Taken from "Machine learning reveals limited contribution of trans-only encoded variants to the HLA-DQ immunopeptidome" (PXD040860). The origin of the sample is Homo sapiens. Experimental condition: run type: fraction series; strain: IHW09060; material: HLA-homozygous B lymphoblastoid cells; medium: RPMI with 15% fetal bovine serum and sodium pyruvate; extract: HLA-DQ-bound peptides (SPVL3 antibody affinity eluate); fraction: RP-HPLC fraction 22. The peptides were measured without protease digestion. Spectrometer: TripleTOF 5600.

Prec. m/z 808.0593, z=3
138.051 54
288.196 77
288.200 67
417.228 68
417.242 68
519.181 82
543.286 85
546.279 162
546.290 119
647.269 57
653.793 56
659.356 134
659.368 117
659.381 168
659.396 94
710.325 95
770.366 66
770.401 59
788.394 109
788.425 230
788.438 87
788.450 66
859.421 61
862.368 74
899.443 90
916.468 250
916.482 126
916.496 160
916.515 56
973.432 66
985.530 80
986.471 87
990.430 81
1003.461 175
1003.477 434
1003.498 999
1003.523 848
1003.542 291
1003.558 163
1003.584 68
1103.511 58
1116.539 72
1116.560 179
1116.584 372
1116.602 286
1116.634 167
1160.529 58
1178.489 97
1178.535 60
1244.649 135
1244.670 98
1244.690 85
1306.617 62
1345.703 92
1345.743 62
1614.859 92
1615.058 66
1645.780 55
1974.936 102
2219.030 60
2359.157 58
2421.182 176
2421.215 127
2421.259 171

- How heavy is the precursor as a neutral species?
  It is 2421.156 Da, since (m/z − 1.00728) × 3 gives that value.

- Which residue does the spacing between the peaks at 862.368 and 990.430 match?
  With a residue mass of 128.059, glutamine (Q) matches the gap of 128.062.

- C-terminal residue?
  R, that is, arginine.

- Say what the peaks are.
  y2+ +LR 288.20; y3+ +E 417.24; y4+ +E 546.29; y5+ +L 659.37; y6+ +E 788.43; y7+ +Q 916.47; y8+ +S 1003.50; y9+ +I 1116.58; y10+ +Q 1244.65; y11+ +T 1345.70; y17+ 1974.94; b5+ 519.18; b8+ +QKS 862.37; b9+ +Q 990.43; b11+ +ST 1178.49; b12++ +Q 653.79; b13++ +I 710.33; b18++ 1003.46; y6-H2O+ 770.40; y7-NH3+ 899.44; y8-NH3+ 986.47; y19-H2O++ 1116.56; b9-NH3+ 973.43; b11-H2O+ 1160.53

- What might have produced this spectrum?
  GDQM[Oxidation]AQKSQSTQISQELEELR (prob. 0.99)

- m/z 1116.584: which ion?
  That's y9+ at m/z 1116.584, in other words the last 9 residues (ISQELEELR), charge 1+.

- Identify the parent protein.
  Low affinity immunoglobulin epsilon Fc receptor (FCER2, P06734), residues 76 to 96.